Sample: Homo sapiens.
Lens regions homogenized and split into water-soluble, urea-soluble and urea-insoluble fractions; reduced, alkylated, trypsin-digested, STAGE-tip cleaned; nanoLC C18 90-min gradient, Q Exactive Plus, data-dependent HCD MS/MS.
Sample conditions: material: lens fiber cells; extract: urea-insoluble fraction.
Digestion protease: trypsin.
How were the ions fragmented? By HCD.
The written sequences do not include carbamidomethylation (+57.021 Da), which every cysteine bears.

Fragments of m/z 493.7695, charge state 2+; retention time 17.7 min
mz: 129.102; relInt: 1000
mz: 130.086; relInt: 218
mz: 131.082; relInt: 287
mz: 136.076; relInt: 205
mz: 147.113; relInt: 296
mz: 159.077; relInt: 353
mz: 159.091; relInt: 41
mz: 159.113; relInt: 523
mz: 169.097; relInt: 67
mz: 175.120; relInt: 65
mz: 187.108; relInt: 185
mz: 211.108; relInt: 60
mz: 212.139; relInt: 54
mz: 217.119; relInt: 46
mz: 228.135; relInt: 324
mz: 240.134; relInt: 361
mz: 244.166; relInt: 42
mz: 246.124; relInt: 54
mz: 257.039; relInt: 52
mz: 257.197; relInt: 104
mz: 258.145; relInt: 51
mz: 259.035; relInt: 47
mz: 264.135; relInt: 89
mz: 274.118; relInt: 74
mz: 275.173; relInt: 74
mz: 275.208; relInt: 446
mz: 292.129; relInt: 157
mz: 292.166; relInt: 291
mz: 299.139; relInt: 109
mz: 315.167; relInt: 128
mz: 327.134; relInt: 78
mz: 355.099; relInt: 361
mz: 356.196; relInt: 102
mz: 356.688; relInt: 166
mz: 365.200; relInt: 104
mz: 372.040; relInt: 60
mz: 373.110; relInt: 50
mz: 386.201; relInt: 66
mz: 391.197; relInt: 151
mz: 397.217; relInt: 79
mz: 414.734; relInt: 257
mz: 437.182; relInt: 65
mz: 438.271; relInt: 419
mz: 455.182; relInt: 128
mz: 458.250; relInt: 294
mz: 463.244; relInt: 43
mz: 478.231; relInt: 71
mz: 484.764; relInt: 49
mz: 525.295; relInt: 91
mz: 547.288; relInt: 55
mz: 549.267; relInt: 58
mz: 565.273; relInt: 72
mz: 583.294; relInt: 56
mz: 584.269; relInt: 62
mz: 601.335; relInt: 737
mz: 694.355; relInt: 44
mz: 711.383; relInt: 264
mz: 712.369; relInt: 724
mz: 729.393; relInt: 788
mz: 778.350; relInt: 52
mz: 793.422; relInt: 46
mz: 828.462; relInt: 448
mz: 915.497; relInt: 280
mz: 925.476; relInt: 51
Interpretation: ASVQYYKK (0.99)
Mods: none; Elemental formula: C46H71N11O13; Calculated monoisotopic mass: 985.5233 Da; Matched intensity: 81%; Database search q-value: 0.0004; Source protein: Lactase-like protein (LCTL, Q6UWM7); Protein's organism: Homo sapiens; Precursor neutral mass: 985.524 Da; Residues whose order the peaks leave open: none
Annotated peaks:
ion	m/z
y1-H2O	129.10
y5	729.39
y4	601.34
y5-NH3	712.37
internal-SV-CO	159.11
y6	828.46
y2	275.21
y3	438.27
b3-H2O	240.13
b2	159.08
internal-VQ	228.14
y1	147.11
y7++	458.25
internal-YK	292.17
a2	131.08
y7	915.50
y6++	414.73
y1-NH3	130.09
immonium Y	136.08
internal-SV	187.11
y5-NH3++	356.69
internal-QY	292.13
internal-VQY	391.20
internal-SVQ	315.17
internal-YY-CO	299.14
y2-H2O	257.20
y5++	365.20
internal-QY-CO	264.14
internal-YY	327.13
internal-SVQY	478.23
internal-SV-H2O	169.10
b4	386.20
b5	549.27
b3	258.15
precursor-H2O++	484.76